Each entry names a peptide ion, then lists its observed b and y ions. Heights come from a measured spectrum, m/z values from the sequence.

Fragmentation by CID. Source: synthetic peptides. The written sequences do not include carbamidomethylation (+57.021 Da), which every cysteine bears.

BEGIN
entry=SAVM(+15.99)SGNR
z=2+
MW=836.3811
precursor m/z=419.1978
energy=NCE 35
#peak_mz  height  label
159.076  12  b2
175.119  12  y1
258.145  16  b3
289.162  4  y2
290.629  4  y5(2+)
340.163  100  y6(2+)
346.183  17  y3
375.682  10  y7(2+)
405.180  24  b4
433.215  35  y4
492.212  5  b5
549.234  2  b6
580.251  59  y5
663.277  20  b7
679.319  23  y6
END

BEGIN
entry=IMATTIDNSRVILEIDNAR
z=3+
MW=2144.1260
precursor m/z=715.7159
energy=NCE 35
#peak_mz  height  label
245.132  6  b2
246.156  1  y2
316.169  2  b3
360.199  3  y3
417.217  2  b4
472.264  2  y8(2+)
475.226  9  y4
518.264  2  b5
552.279  6  b10(2+)
588.310  12  y5
599.849  4  y10(2+)
601.814  18  b11(2+)
631.348  3  b6
643.365  3  y11(2+)
658.356  16  b12(2+)
700.386  9  y12(2+)
746.375  1  b7
757.900  18  y13(2+)
779.419  7  b14(2+)
814.442  17  y14(2+)
830.437  20  y7
835.961  6  b15(2+)
864.966  20  y15(2+)
893.474  2  b16(2+)
915.489  23  y16(2+)
943.521  10  y8
951.008  100  y17(2+)
1016.528  9  y18(2+)
1202.620  4  b11
1315.704  2  b12
END

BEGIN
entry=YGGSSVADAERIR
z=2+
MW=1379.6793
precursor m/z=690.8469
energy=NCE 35
#peak_mz  height  label
221.092  3  b2
278.114  3  b3
288.203  8  y2
365.146  2  b4
380.209  2  y6(2+)
415.728  4  y7(2+)
444.304  21  y3
452.178  2  b5
465.262  4  y8(2+)
508.778  6  y9(2+)
547.249  1  b11(2+)
551.246  3  b6
552.294  6  y10(2+)
573.347  3  y4
580.805  17  y11(2+)
603.791  2  b12(2+)
609.315  10  y12(2+)
622.283  1  b7
644.384  100  y5
737.310  19  b8
759.411  7  y6
830.448  9  y7
929.516  2  y8
937.390  3  b10
1016.548  2  y9
1093.491  11  b11
1206.575  14  b12
END

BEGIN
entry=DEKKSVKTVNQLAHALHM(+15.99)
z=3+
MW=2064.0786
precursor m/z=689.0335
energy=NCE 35
#peak_mz  height  label
244.120  2  y4(2+)
245.077  3  b2
251.137  5  b4(2+)
303.112  17  y2
312.650  3  y5(2+)
348.168  3  y6(2+)
373.172  3  b3
404.710  2  y7(2+)
408.235  3  b7(2+)
416.196  11  y3
458.759  3  b8(2+)
468.740  3  y8(2+)
487.233  14  y4
501.267  14  b4
508.293  24  b9(2+)
525.761  11  y9(2+)
565.314  19  b10(2+)
575.295  13  y10(2+)
588.299  16  b5
624.292  57  y5
629.344  35  b11(2+)
695.329  14  y6
721.404  22  b13(2+)
739.401  13  y13(2+)
782.917  75  y14(2+)
789.934  25  b14(2+)
808.413  19  y7
815.462  22  b7
825.452  33  b15(2+)
846.964  78  y15(2+)
881.994  100  b16(2+)
911.012  6  y16(2+)
916.510  5  b8
936.472  13  y8
950.524  84  b17(2+)
1015.578  6  b9
1050.515  10  y9
1129.621  2  b10
1149.583  5  y10
END

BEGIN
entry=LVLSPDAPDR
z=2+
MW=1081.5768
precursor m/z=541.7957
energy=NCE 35
#peak_mz  height  label
175.119  2  y1
213.160  37  b2
326.244  14  b3
335.661  25  y6(2+)
379.177  5  y7(2+)
387.199  5  y3
413.276  34  b4
435.719  22  y8(2+)
458.236  5  y4
485.254  4  y9(2+)
510.329  2  b5
573.263  2  y5
625.356  3  b6
670.315  85  y6
696.393  4  b7
757.348  49  y7
870.432  100  y8
908.472  2  b9
969.500  1  y9
END

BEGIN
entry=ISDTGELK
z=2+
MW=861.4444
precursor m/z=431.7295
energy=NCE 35
#peak_mz  height  label
147.113  2  y1
201.123  33  b2
260.197  13  y2
316.150  5  b3
375.187  2  y7(2+)
389.239  2  y3
417.198  6  b4
446.261  9  y4
547.309  15  y5
603.262  8  b6
662.336  100  y6
716.346  2  b7
749.368  79  y7
END

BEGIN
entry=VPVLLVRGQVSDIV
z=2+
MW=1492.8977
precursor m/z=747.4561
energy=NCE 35
#peak_mz  height  label
231.170  1  y2
296.197  1  b3
409.281  3  b4
433.229  3  y4
481.811  4  b9(2+)
522.365  7  b5
531.345  6  b10(2+)
532.298  3  y5
574.861  2  b11(2+)
621.433  5  b6
632.375  100  b12(2+)
660.356  3  y6
688.917  61  b13(2+)
697.922  4  y13(2+)
717.378  3  y7
777.535  13  b7
834.556  2  b8
873.479  9  y8
962.615  17  b9
972.547  10  y9
1061.683  29  b10
1085.631  7  y10
1148.715  6  b11
1198.715  4  y11
1263.742  17  b12
1297.784  2  y12
END

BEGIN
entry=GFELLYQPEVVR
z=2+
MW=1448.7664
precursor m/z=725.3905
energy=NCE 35
#peak_mz  height  label
205.097  1  b2
274.187  7  y2
334.140  5  b3
373.256  4  y3
447.224  20  b4
502.298  2  y4
558.824  9  y9(2+)
560.308  54  b5
599.351  97  y5
623.346  8  y10(2+)
851.430  59  b7
890.473  100  y7
948.483  2  b8
1003.557  21  y8
1077.525  3  b9
1116.641  6  y9
1176.594  10  b10
1275.662  12  b11
END

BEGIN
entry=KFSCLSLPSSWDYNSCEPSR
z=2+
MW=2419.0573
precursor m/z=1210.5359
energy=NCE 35
#peak_mz  height  label
359.204  2  y3
488.246  1  y4
636.317  3  b5
648.277  1  y5
723.349  3  b6
735.309  4  y6
792.823  1  y13(2+)
836.433  25  b7
849.352  5  y7
933.486  1  b8
1012.415  27  y8
1020.518  3  b9
1107.550  2  b10
1127.442  8  y9
1146.488  5  y19(2+)
1293.630  3  b11
1313.521  6  y10
1400.554  5  y11
1408.657  13  b12
1487.586  4  y12
1571.720  2  b13
1584.638  100  y13
1685.763  2  b14
1697.722  8  y14
1784.754  11  y15
1897.839  2  y16
END

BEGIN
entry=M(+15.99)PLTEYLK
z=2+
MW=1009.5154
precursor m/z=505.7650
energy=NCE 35
#peak_mz  height  label
147.113  5  y1
245.095  36  b2
260.197  14  y2
276.655  3  y4(2+)
358.180  31  b3
383.721  3  y6(2+)
423.260  31  y3
432.247  17  y7(2+)
459.227  12  b4
552.303  24  y4
588.270  6  b5
653.350  100  y5
751.333  9  b6
766.435  79  y6
863.487  47  y7
864.417  27  b7
END

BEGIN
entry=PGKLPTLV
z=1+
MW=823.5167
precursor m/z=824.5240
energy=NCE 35
#peak_mz  height  label
283.176  11  b3
332.218  2  y3
396.261  51  b4
429.271  45  y4
493.313  2  b5
542.355  16  y5
594.361  11  b6
670.450  8  y6
707.445  100  b7
727.471  2  y7
END

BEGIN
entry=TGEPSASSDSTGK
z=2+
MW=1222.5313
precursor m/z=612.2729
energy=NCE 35
#peak_mz  height  label
204.134  1  y2
288.119  24  b3
305.182  3  y3
341.156  1  y7(2+)
392.214  3  y4
420.191  3  y9(2+)
468.717  99  y10(2+)
472.204  4  b5
507.241  5  y5
533.238  12  y11(2+)
543.241  7  b6
594.273  27  y6
630.273  6  b7
681.305  19  y7
752.342  6  y8
832.332  3  b9
839.374  6  y9
919.364  2  b10
936.427  100  y10
1020.412  2  b11
END